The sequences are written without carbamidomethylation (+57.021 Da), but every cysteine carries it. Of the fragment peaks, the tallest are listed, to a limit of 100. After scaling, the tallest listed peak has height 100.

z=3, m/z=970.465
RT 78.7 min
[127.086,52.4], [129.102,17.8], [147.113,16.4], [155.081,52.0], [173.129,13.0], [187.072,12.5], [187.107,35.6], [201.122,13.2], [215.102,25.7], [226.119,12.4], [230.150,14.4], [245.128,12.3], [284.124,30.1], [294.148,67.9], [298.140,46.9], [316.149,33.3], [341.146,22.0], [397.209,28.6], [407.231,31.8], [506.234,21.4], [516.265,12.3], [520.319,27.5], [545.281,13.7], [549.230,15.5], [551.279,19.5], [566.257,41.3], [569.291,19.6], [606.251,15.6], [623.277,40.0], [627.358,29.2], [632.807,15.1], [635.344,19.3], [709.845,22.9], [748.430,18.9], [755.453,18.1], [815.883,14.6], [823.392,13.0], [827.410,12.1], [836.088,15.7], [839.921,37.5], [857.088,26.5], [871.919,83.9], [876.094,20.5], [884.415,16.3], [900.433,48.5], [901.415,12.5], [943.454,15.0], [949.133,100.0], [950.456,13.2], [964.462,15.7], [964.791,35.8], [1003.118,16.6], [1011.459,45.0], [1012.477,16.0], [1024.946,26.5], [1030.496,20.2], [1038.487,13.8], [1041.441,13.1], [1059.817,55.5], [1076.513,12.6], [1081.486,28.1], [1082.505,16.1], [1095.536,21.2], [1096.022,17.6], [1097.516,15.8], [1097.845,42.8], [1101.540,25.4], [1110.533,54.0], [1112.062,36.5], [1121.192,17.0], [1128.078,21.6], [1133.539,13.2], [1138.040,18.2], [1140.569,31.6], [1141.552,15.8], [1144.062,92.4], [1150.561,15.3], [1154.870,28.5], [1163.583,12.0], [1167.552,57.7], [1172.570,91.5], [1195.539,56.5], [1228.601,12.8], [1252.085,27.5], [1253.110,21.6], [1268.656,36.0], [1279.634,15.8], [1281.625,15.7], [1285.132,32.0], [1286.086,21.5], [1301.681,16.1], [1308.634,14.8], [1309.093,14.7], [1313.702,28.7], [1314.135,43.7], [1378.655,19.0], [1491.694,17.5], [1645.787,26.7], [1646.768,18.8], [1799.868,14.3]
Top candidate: GPEGPQGPPGHVGPPGPDECEILDIIM(+15.99)K, probability 0.95
PTMs: oxidation on M27
Chemical formula: C126H197N33O42S2
Theoretical neutral mass: 2908.3735 Da
Explained intensity: 62%
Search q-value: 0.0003
Neutral mass: 2908.373 Da
Fragment ions: {"y1+": 147.113, "y2+": 294.148, "y3+": 407.231, "y4+": 520.319, "y5+": 635.344, "y6+": 748.430, "y10+": 1279.634, "y12+": 1491.694, "y14+": 1645.787, "y14++": 823.392, "y15++": 871.919, "y16+": 1799.868, "y16++": 900.433, "y20++": 1095.536, "y21++": 1144.062, "y22++": 1172.570, "y24++": 1285.132, "y25+++": 876.094, "b2+": 155.081, "b3+": 284.124, "b4+": 341.146, "b6+": 566.257, "b7+": 623.277, "b11+": 1011.459, "b11++": 506.234, "b12+": 1110.533, "b13+": 1167.552, "b14++": 632.807, "b16++": 709.845, "b18++": 815.883, "b21++": 1024.946, "b22++": 1081.486, "b23++": 1138.040, "b24++": 1195.539, "b25++": 1252.085, "b26++": 1308.634, "y1-H2O+": 129.102, "y2-CH4SO+": 230.150, "y15-CH4SO++": 839.921, "y19-NH3++": 1038.487, "y21-CH4SO++": 1112.062, "y22-CH4SO++": 1140.569, "b6-NH3+": 549.230, "b7-NH3+": 606.251, "a2+": 127.086, "precursor-CH4SO+++": 949.133, "precursor-H2O+++": 964.462, "precursor-NH3+++": 964.791, "internal-EG": 187.072, "internal-PQ": 226.119, "internal-PPGHVG": 545.281}

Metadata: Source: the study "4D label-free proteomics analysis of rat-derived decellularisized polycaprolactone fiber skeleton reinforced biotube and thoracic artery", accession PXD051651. The material is from Rattus norvegicus. The protease here was trypsin. Acquisition details: instrument Orbitrap Fusion, fragmentation HCD.